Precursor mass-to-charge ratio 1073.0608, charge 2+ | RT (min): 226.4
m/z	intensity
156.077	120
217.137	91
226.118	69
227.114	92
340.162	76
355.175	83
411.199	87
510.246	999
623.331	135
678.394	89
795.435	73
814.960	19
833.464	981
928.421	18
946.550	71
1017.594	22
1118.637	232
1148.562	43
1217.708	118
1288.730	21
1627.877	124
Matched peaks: y1+ (156.077), y2+ (227.114), y4+ (510.246), y5+ (623.331), y7+ (833.464), y8+ (946.550), y9+ (1017.594), y10+ (1118.637), y11+ (1217.708), y12+ (1288.730), y15+ (1627.877), b9+ (928.421), a2+ (217.137), int(PQ) (226.118), int(PQN) (340.162), int(PWA) (355.175), int(PQNA) (411.199), int(PILPWA) (678.394)
Match: MIEGSPQNAVTAIPILPWAH
Reliability: 99%
PTMs: none; Calculated mass: 2144.1088 Da; Error: -0.8 ppm; Bond coverage: 11 of 19; Source protein: CreA protein (PP_0692, Q88Q06); Position in protein: 134-153; Measured neutral mass: 2144.107 Da; Residues whose order the peaks leave open: M1-S5, P6-N8, P14-I15, P17-W18

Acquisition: Sampled organism(s): Pseudomonas putida KT2440. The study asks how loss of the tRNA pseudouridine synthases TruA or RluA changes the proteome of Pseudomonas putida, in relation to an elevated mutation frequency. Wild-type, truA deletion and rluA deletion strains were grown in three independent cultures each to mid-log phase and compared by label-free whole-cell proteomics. Sample details: strain: PaW85 (KT2440 isogenic); material: whole cells; genotype: rluA deletion; medium: M9 glucose + casamino acids; time: mid-log phase. Digestion enzyme: trypsin. Spectrometer: LTQ Orbitrap XL.